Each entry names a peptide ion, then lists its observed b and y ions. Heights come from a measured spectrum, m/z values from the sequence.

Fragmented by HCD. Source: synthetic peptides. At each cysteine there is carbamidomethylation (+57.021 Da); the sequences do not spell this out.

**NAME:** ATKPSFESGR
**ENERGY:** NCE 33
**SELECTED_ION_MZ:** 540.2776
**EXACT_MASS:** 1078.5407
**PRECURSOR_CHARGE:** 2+
#m/z (Th)|Abund|label
173.092|3|b_2+
175.119|3|y_1+
301.187|1|b_3+
319.172|4|y_3+
390.188|6|y_7++
448.215|2|y_4+
454.235|11|y_8++
595.283|3|y_5+
682.315|9|y_6+
779.368|100|y_7+
907.463|7|y_8+
$$$$

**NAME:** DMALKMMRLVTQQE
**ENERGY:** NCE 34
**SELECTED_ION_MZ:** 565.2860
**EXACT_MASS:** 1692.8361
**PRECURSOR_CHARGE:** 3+
#m/z (Th)|Abund|label
148.060|100|y_1+
247.075|47|b_2+
276.119|11|y_2+
318.112|72|b_3+
431.196|14|b_4+
489.240|19|b_8++
545.782|17|b_9++
559.291|3|b_5+
595.316|36|b_10++
645.840|33|b_11++
690.331|6|b_6+
709.869|46|b_12++
717.378|3|y_6+
724.392|3|y_12++
773.899|10|b_13++
1189.625|3|b_10+
$$$$

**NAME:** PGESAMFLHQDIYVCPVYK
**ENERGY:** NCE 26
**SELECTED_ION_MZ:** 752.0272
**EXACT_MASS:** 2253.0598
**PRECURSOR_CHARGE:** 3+
#m/z (Th)|Abund|label
147.113|19|y_1+
155.081|52|b_2+
284.124|73|b_3+
310.176|47|y_2+
371.156|22|b_4+
442.193|15|b_5+
464.733|2|y_7++
485.726|33|b_9++
506.297|47|y_4+
549.755|35|b_10++
573.234|13|b_6+
607.269|100|b_11++
642.818|3|y_10++
663.811|47|b_12++
666.328|45|y_5+
711.348|48|y_11++
720.302|15|b_7+
745.343|32|b_13++
765.396|42|y_6+
767.890|20|y_12++
794.877|18|b_14++
833.386|20|b_8+
841.424|33|y_13++
874.892|19|b_15++
906.944|43|y_14++
928.460|73|y_7+
942.463|38|y_15++
970.445|22|b_9+
972.953|12|b_17++
985.979|63|y_16++
1041.544|33|y_8+
1050.500|42|y_17++
1079.011|97|y_18++
1156.571|42|y_9+
1284.629|23|y_10+
1326.615|7|b_12+
1421.688|9|y_11+
$$$$

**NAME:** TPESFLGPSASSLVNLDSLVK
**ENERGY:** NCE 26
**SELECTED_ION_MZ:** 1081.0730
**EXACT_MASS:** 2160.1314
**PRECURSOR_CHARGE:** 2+
#m/z (Th)|Abund|label
147.113|5|y_1+
199.108|10|b_2+
246.181|8|y_2+
328.150|11|b_3+
359.265|3|y_3+
415.182|17|b_4+
446.297|14|y_4+
561.324|10|y_5+
562.251|32|b_5+
674.408|6|y_6+
675.335|59|b_6+
732.356|31|b_7+
743.909|6|y_15++
788.451|23|y_7+
800.451|6|y_16++
873.985|3|y_17++
887.520|11|y_8+
916.441|4|b_9+
917.501|3|y_18++
982.023|1|y_19++
987.478|7|b_10+
1000.604|5|y_9+
1030.549|9|y_20++
1074.510|4|b_11+
1087.636|12|y_10+
1161.542|2|b_12+
1174.668|24|y_11+
1245.705|9|y_12+
1274.626|4|b_13+
1332.737|4|y_13+
1373.695|6|b_14+
1429.790|68|y_14+
1486.811|100|y_15+
1599.895|28|y_16+
1715.849|2|b_17+
1746.964|5|y_17+
1833.996|4|y_18+
1963.038|1|y_19+
$$$$

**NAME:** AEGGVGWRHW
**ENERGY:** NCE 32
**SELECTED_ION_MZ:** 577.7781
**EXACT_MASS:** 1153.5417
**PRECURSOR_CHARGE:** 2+
#m/z (Th)|Abund|label
201.087|35|b_2+
205.097|18|y_1+
258.108|10|b_3+
315.130|17|b_4+
342.156|10|y_2+
371.183|9|y_5++
414.198|2|b_5+
420.717|8|y_6++
449.228|11|y_7++
475.733|6|b_9++
477.738|42|y_8++
498.257|13|y_3+
542.260|14|y_9++
684.336|15|y_4+
741.358|100|y_5+
813.400|11|b_8+
840.426|15|y_6+
897.448|17|y_7+
950.459|11|b_9+
954.469|96|y_8+
1083.512|3|y_9+
$$$$

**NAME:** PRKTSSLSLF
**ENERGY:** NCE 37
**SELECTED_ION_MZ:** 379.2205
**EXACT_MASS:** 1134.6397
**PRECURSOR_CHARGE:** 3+
#m/z (Th)|Abund|label
166.086|100|y_1+
254.161|13|b_2+
279.170|1|y_2+
285.672|2|b_5++
329.188|3|b_6++
382.256|2|b_3+
385.730|2|b_7++
429.246|3|b_8++
483.304|2|b_4+
570.336|4|b_5+
657.368|7|b_6+
770.452|4|b_7+
857.484|4|b_8+
$$$$

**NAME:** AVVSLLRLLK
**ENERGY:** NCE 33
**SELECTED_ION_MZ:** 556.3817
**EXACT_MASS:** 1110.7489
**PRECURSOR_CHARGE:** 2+
#m/z (Th)|Abund|label
147.113|28|y_1+
171.113|56|b_2+
260.197|10|y_2+
270.181|8|b_3+
357.213|4|b_4+
370.245|4|b_7++
378.279|4|y_6++
421.795|9|y_7++
471.329|54|y_8++
520.863|10|y_9++
529.382|9|y_4+
642.466|27|y_5+
739.482|6|b_7+
755.550|18|y_6+
842.582|100|y_7+
852.567|12|b_8+
941.651|80|y_8+
965.651|14|b_9+
$$$$

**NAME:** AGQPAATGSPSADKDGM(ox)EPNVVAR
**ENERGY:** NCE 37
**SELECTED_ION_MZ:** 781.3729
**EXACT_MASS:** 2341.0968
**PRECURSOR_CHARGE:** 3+
#m/z (Th)|Abund|label
129.066|44|b_2+
175.119|24|y_1+
246.156|18|y_2+
257.124|35|b_3+
328.198|4|y_6++
345.224|26|y_3+
354.177|7|b_4+
425.214|6|b_5+
444.293|9|y_4+
496.251|5|b_6+
558.336|5|y_5+
616.309|14|y_11++
655.389|100|y_6+
673.822|8|y_12++
709.341|6|y_13++
741.353|2|b_9+
752.857|7|y_14++
784.431|26|y_7+
801.383|51|y_15++
844.899|12|y_16++
873.410|19|y_17++
923.934|19|y_18++
931.467|5|y_8+
959.452|18|y_19++
988.488|30|y_9+
994.971|10|y_20++
1043.497|11|y_21++
1103.515|28|y_10+
1231.610|10|y_11+
1346.637|8|y_12+
1417.674|3|y_13+
1504.706|4|y_14+
1601.759|8|y_15+
1745.812|2|y_17+
$$$$

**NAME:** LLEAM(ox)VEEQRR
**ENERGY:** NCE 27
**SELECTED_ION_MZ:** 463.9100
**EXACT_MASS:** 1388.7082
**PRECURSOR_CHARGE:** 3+
#m/z (Th)|Abund|label
175.119|2|y_1+
227.175|11|b_2+
408.720|1|y_6++
482.237|2|y_7++
517.756|17|y_8++
582.277|100|y_9++
638.819|38|y_10++
$$$$

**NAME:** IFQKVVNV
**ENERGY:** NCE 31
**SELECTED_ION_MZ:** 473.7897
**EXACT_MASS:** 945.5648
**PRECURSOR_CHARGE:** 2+
#m/z (Th)|Abund|label
118.086|53|y_1+
232.129|58|y_2+
261.160|70|b_2+
331.198|15|y_3+
389.218|31|b_3+
417.248|10|y_7++
430.266|6|y_4+
517.313|22|b_4+
558.361|68|y_5+
616.382|64|b_5+
686.420|100|y_6+
715.450|42|b_6+
829.493|15|b_7+
833.488|98|y_7+
$$$$